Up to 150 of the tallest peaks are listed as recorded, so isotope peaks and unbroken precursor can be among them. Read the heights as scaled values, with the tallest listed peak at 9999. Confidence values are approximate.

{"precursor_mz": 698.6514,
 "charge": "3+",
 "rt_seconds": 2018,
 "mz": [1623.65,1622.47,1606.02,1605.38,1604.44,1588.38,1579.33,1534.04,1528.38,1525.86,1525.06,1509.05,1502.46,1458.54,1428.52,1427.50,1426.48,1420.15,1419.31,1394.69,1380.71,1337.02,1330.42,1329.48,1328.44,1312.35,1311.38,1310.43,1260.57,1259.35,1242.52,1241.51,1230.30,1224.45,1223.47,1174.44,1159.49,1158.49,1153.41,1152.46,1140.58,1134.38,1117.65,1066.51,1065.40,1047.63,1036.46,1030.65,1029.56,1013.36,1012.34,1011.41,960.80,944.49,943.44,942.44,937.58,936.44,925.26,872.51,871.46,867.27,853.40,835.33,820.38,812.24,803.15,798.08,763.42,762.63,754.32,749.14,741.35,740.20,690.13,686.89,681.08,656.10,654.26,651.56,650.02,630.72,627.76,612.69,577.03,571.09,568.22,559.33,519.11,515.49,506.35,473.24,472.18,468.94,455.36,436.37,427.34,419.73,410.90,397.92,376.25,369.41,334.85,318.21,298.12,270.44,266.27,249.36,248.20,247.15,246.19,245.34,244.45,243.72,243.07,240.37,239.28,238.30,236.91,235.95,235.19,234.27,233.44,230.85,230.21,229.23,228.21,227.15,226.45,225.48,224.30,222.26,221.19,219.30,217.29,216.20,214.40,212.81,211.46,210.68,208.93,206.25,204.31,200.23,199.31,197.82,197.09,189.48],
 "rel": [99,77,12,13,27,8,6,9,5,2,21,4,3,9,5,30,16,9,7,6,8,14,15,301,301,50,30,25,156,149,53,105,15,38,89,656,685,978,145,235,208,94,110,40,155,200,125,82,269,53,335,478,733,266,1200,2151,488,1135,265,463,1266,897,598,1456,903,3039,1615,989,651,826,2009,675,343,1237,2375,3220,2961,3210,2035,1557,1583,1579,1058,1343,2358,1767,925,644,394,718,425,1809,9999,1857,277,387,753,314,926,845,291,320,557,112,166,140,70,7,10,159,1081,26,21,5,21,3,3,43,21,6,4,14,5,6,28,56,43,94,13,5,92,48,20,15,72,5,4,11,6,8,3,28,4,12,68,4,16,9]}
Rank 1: (tmt)-Y(ph)SPTLASETS(ph)PVPEAR
Confidence: 95%
Chemical formula: C82[13C]4H139N20[15N]O35P2; Mass error: +0.1 ppm; Intensity explained: 46%; Backbone bonds with an ion: 8 of 15; Protein: Rho guanine nucleotide exchange factor TIAM2 (TIAM2, Q8IVF5); Protein's organism: Homo sapiens; Precursor neutral mass: 2092.932 Da; Order not shown by the fragments: Y1-L5, P11-V12, P13-E14, A15-R16
Annotated peaks: y2 = 246.19, y4 = 472.18, y6^2+ = 334.85, y7 = 835.33, y8 = 936.44, y8^2+ = 468.94, y10 = 1152.46, y10^2+ = 577.03, y11^2+ = 612.69, b5 = 871.46, b6 = 942.44, b7 = 1029.56, b8 = 1158.49, b9^2+ = 630.72, b12^2+ = 812.24, y7-H3PO4^2+ = 369.41, y8-H3PO4^2+ = 419.73, b5-H2O = 853.40, b7-H2O = 1011.41, b8-H2O = 1140.58, y10-NH3^2+ or y10-H2O^2+ = 568.22, y15-H3PO4^2+ or b11^2+ = 762.63, b5 iso1 = 872.51, y8 iso1 = 937.58, b6 iso1 = 943.44, b7-H2O iso1 = 1012.34, b7 iso1 = 1030.65, y10 iso1 = 1153.41, b8 iso1 = 1159.49

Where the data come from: Sampled organism(s): Homo sapiens. Recorded for this sample: strain: ALL-5 primary acute lymphoblastic leukemia cells; material: cells (G1 phase, elutriated); health: acute lymphoblastic leukemia; medium: Iscove's Modified Dulbecco's Medium with supplements; extract: phosphopeptide enriched (TiO2 and Fe-NTA). Digested with trypsin. Instrument | Orbitrap Fusion Lumos. MS2 resolution: low (0.5 m/z tolerance).